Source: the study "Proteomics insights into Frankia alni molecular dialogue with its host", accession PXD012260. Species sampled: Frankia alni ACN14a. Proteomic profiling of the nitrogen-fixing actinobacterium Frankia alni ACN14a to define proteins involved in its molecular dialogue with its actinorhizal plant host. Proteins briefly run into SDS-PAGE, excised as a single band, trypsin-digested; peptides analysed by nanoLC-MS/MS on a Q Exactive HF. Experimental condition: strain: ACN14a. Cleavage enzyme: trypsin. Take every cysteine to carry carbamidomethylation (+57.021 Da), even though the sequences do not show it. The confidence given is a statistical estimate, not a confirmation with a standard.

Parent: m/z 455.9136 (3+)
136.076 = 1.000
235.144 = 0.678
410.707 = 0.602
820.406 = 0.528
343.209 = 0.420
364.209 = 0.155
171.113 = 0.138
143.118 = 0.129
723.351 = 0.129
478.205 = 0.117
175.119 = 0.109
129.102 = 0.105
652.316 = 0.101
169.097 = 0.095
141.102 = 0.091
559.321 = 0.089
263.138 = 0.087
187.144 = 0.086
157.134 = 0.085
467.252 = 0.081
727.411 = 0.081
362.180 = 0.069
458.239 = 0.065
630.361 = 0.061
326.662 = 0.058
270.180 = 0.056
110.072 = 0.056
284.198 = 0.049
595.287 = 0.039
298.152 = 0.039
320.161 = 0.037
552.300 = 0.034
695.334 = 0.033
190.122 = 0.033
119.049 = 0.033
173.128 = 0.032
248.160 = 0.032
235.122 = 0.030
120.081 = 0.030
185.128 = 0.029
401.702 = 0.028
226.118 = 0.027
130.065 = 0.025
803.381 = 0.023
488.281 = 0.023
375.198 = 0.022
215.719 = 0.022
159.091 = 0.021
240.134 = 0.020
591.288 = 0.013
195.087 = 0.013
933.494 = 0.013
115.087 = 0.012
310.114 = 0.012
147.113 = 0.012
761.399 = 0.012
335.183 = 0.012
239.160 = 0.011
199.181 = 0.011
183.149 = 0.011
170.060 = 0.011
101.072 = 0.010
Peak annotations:
175.119  y1+
343.209  y3+
458.239  y4+
595.287  y5+
298.152  y5++
652.316  y6+
326.662  y6++
723.351  y7+
362.180  y7++
820.406  y8+
410.707  y8++
933.494  y9+
467.252  y9++
552.300  y11++
263.138  b2+
320.161  b3+
803.381  y8-NH3+
401.702  y8-H2O++
235.144  a2+
141.102  int. PA-CO
143.118  int. GL-CO
169.097  int. PA
171.113  int. GL
195.087  int. GH
226.118  int. PAG
270.180  int. VGL
284.198  int. GLL
310.114  int. GHD
478.205  int. PAGHD
110.072  immonium H
136.076  immonium Y
Proposed sequence: YVGLLPAGHDPAR (prob. 99%)
Formula: C62H96N18O17
Calculated mass: 1364.7201 Da
Share of listed intensity explained: 81%
Source protein: Threonine synthase (thrC-like, Q0RB65)
Residues: 78-90
Protein's organism: Frankia alni
Neutral mass: 1364.719 Da